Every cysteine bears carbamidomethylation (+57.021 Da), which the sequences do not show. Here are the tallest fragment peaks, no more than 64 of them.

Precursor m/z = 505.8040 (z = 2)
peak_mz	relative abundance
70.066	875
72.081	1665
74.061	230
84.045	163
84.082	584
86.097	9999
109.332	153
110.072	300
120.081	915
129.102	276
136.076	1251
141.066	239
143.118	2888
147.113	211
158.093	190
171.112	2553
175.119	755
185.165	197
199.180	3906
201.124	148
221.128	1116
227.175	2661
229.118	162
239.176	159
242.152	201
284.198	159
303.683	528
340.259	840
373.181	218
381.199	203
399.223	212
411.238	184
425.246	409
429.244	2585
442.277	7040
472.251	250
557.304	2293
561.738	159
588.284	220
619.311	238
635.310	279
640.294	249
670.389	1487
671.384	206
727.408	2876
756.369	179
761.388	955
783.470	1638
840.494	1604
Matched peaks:
imm P	70.066
imm V	72.081
imm L/I	86.097
a2	143.118
y1-17	158.093
b2	171.112
y1	175.119
internal-LD-28	201.124
internal-LD	229.118
b3	284.198
internal-IGLD	399.223
y4-17	425.246
y4	442.277
y5	557.304
y6	670.389
y7	727.408
y8	840.494
First choice: AVIGLDPGLR, 99%
Modified residues: none
Theoretical neutral mass: 1009.5920 Da
Precursor mass error: +1.4 ppm
Explained intensity: 62%
Bonds covered: 6 of 9
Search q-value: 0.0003
Observed mass: 1009.593 Da

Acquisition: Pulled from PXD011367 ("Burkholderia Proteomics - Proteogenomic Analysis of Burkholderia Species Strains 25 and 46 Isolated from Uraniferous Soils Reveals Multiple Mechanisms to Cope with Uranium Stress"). The biological source of the sample is Burkholderia sp. H5.7(2011). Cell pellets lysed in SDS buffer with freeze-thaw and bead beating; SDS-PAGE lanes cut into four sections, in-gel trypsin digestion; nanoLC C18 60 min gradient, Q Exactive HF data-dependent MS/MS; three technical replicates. Sample details: strain: SRS-46; genome: SAMN08567954; material: cells; treatment: untreated (no uranium); dose: 0 µM uranium; time: 1 day; medium: 4 M medium with 0.04% yeast extract. Enzyme used for proteolysis: trypsin.